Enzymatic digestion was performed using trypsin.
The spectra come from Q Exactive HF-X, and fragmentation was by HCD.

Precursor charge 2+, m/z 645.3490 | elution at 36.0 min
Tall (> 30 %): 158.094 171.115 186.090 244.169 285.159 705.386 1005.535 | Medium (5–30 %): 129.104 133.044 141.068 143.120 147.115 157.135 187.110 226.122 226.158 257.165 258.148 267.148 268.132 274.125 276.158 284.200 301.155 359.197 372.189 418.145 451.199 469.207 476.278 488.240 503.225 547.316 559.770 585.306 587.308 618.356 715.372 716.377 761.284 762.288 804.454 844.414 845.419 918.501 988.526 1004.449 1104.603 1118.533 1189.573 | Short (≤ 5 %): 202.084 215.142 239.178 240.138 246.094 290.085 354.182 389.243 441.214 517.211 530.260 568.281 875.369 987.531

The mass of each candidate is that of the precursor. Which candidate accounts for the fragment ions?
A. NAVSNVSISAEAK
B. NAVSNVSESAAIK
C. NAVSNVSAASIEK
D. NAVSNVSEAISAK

Option C, NAVSNVSAASIEK.

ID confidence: near certain, 99%
Labelled peaks:
129.104 y1-H2O
147.115 y1
158.094 a2
186.090 b2
187.110 int(VS)
202.084 int(SN)
257.165 a3
258.148 y2-H2O
267.148 b3-H2O
268.132 b3-NH3
276.158 y2
285.159 b3
301.155 int(VSN)
354.182 b4-H2O
372.189 b4
389.243 y3
469.207 b5-NH3
476.278 y4
547.316 y5
568.281 b6-NH3
585.306 b6
618.356 y6
705.386 y7
804.454 y8
918.501 y9
987.531 y10-H2O
1005.535 y10
1104.603 y11
Looks chimeric with: VAIC[Carbamidomethyl]EQVEDPK [z=2] - b2 171.115, y2 244.169, b3 284.200, y3 359.197, y4 488.240, y5 587.308, y6 715.372, y7 844.414, y8 1004.449